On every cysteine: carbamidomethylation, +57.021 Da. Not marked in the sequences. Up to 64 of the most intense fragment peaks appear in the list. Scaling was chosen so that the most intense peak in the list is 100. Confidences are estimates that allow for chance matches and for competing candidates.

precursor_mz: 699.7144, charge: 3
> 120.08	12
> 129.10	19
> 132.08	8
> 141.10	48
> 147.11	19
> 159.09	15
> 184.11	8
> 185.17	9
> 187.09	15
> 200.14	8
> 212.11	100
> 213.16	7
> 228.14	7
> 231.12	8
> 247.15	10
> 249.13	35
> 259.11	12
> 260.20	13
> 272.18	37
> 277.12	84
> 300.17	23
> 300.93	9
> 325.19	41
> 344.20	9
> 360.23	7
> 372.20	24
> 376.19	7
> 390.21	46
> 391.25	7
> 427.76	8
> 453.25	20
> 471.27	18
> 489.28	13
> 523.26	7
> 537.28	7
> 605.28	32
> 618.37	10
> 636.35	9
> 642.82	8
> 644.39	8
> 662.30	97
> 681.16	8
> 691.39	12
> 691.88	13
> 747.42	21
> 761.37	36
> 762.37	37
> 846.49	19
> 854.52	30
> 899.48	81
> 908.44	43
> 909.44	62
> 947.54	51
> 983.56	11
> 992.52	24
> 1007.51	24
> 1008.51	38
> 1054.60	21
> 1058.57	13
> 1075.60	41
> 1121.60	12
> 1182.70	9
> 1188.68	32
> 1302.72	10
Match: LWGNEESVKAEPINELLR (probable)
Molecular formula: C93H149N25O30 | Calculated monoisotopic mass: 2096.0902 Da | Precursor error: +14.8 ppm | Explained intensity: 17% | Taxon: Carnobacterium maltaromaticum
Peak identities:
159.09,Imm-W
272.18,a2
300.17,b2
427.76,y7(2+)
854.52,y7
899.48,y16(2+)
983.56,y8
992.52,y17(2+)
1054.60,y9
1182.70,y10
Probable co-eluting peptide: EFIVFVGPSGCGK (2+, m/z 698.86): y1 147.11, b2 277.12, b3 390.21, b4 489.28, y6 605.28, b5 636.35, y7 662.30, y8 761.37, y9 908.44, y10 1007.51

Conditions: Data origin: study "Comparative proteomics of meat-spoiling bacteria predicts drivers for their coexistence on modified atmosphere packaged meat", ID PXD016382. Sample details: material: bacterial cells; medium: meat simulation medium; time: exponential growth phase. For digestion, trypsin was used. Instrument = Q Exactive HF-X; fragmentation = HCD.